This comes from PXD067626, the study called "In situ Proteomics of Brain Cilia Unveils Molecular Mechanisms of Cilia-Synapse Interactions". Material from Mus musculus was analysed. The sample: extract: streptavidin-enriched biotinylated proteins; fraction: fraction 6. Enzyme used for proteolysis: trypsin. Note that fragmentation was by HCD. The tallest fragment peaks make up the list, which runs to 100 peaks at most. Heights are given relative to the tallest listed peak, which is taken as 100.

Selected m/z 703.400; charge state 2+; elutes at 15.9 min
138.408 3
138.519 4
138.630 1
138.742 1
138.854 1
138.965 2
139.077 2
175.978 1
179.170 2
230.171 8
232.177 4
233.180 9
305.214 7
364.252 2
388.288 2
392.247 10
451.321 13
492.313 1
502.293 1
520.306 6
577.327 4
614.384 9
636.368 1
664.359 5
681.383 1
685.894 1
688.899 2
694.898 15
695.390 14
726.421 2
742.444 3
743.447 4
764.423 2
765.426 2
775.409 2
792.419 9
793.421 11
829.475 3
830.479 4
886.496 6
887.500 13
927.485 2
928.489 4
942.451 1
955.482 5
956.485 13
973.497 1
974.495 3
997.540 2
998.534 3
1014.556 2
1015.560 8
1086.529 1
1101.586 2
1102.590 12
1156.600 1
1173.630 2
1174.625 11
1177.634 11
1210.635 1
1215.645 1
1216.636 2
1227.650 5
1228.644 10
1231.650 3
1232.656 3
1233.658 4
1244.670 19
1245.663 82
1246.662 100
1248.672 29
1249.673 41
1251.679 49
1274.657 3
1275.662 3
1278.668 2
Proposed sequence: [TMTpro]-SQGSYQK[TMTpro] (confidence 50%) or [TMTpro]-SQGSQYK[TMTpro] (confidence 40%)
Observed mass: 1404.785 Da
Peak labels, assuming the first: 305.214 whole tag, 364.252 a1, 392.247 b1, 451.321 y1, 492.313 a2, 502.293 b2-H2O, 520.306 b2, 577.327 b3, 636.368 a4, 664.359 b4, 742.444 y3, 829.475 y4, 886.496 y5, 927.485 a6, 955.482 b6, 1014.556 y6